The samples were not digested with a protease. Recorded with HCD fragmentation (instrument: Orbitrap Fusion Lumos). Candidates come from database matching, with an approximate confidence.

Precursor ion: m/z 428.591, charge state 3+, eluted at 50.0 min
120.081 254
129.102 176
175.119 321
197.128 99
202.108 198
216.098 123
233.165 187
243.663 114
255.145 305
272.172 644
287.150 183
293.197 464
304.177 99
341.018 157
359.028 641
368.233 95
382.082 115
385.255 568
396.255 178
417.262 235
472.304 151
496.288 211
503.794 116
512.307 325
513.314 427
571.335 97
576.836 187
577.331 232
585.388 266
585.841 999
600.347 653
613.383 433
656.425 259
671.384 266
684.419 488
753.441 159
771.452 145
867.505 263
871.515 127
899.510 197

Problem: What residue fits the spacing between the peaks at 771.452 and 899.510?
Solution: The gap amounts to 128.058; the matching residue is glutamine (Q) at residue mass 128.059.

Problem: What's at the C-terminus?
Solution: R, that is, arginine.

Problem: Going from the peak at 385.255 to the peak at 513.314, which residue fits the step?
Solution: They sit 128.059 apart, and that matches glutamine (Q) (residue mass 128.059).

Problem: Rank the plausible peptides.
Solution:
1. LFRPVASQLPR (high)

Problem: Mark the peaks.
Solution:
175.119	y1
272.172	y2
385.255	y3
513.314	y4
600.347	y5
671.384	y6
867.505	y8
512.307	y9^2
585.841	y10^2
417.262	b3
613.383	b5
684.419	b6
771.452	b7
899.510	b8
255.145	y2-17
368.233	y3-17
496.288	y4-17
503.794	y9-17^2
576.836	y10-18^2
577.331	y10-17^2
753.441	b7-18
233.165	a2
585.388	a5
656.425	a6
871.515	a8
197.128	int. PV
216.098	int. SQ
304.177	int. FR
120.081	F immonium

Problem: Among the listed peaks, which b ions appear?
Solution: b3, b5, b6, b7 and b8.

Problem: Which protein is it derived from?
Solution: Prohibitin 1 (PHB1, P35232), residues 95 to 105.

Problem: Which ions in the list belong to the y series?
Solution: y1, y2, y3, y4, y5, y6, y8, y9 and y10.

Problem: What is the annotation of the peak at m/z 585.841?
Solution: m/z 585.841 is assigned as y10^2, that is, the last 10 residues (FRPVASQLPR), charge 2+.